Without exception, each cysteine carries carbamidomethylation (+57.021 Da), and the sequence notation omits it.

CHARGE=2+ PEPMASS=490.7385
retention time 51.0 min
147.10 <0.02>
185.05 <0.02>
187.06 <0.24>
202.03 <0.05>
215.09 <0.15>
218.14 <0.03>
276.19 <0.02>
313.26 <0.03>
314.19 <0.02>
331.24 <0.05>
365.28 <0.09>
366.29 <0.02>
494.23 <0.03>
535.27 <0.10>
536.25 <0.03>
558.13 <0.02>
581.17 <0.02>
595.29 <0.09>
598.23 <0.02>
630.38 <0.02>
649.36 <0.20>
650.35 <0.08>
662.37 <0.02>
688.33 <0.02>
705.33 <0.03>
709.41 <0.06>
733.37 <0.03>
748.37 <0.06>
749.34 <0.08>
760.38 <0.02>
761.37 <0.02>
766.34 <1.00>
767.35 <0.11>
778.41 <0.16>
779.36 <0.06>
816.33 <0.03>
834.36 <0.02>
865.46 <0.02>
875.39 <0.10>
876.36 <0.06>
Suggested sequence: DVGNTAFEK (0.99)
PTMs: none
Error: +1.4 ppm
Bonds covered: 7 of 8
From protein: PorV/PorQ family protein (B9G79_03675, A0A1Z3N5H8)
Species: Bdellovibrio bacteriovorus
Observed mass: 979.462 Da
Ions assigned: 147.10 is y(1), 187.06 is a(2), 215.09 is b(2), 276.19 is y(2), 494.23 is y(4), 595.29 is y(5), 705.33 is b(7), 709.41 is y(6), 748.37 is y(7)-H2O, 749.34 is y(7)-NH3, 766.34 is y(7), 767.35 is y(7)+i, 816.33 is b(8)-H2O, 834.36 is b(8), 865.46 is y(8)

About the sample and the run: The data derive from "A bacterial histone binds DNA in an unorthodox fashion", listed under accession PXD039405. The sample: organism: Bdellovibrio bacteriovorus; material: cells; extract: sucrose gradient top fraction (soluble cytosolic proteins); method: LTQ Orbitrap Velos, CID, 120 min stepped gradient. The digestion used trypsin. Precursor fragmentation: CID. Fragments were measured at unit resolution, so match them within 0.5 m/z.